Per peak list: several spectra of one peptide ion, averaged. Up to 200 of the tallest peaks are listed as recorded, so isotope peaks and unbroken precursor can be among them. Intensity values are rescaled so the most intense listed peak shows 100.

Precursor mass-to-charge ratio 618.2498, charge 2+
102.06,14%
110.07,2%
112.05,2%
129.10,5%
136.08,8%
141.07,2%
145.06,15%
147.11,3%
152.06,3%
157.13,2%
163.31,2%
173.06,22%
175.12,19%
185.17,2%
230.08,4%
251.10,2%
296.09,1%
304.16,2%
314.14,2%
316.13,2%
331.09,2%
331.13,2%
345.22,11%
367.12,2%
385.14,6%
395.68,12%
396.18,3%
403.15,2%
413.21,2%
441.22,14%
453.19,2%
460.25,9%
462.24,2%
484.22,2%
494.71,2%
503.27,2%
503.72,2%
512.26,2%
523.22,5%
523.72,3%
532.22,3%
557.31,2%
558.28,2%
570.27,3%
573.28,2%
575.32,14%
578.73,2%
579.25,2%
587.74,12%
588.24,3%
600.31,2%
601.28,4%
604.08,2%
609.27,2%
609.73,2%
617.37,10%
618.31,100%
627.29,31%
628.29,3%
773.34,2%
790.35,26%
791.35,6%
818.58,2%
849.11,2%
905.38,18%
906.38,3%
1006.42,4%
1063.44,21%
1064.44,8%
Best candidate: (+43.01)-EGTDYGEHER
How sure: 0.99
Mods: carbamylation on the N-terminus
Formula: C49H70N16O22
Backbone bonds with an ion: 9 of 9
From protein: UPF0270 protein YheU (yheU, P67624)
Location: 24-33
Protein's organism: Escherichia coli
What each peak is: y5+ (627.29), y6+ (790.35), b1+ (173.06), y9+ (1063.44), y1+ (175.12), y7+ (905.38), a1+ (145.06), y3+ (441.22), imm. E (102.06), y6++ (395.68), imm. Y (136.08), y9+ iso1 (1064.44), y6+ iso1 (791.35), y9-H2O++ (523.22), b2+ (230.08), y8+ (1006.42), y5+ iso1 (628.29), y7+ iso1 (906.38), y6++ iso1 (396.18), y9++ (532.22), y4+ (570.27), y9-H2O++ iso1 (523.72), y5++ (314.14), y8++ (503.72), y2+ (304.16), imm. H (110.07), y8-H2O++ (494.71), parent-NH3++ (609.73), y7++ (453.19), b3+ (331.13)

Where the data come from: Biological source: Escherichia coli. Dissociation method: HCD.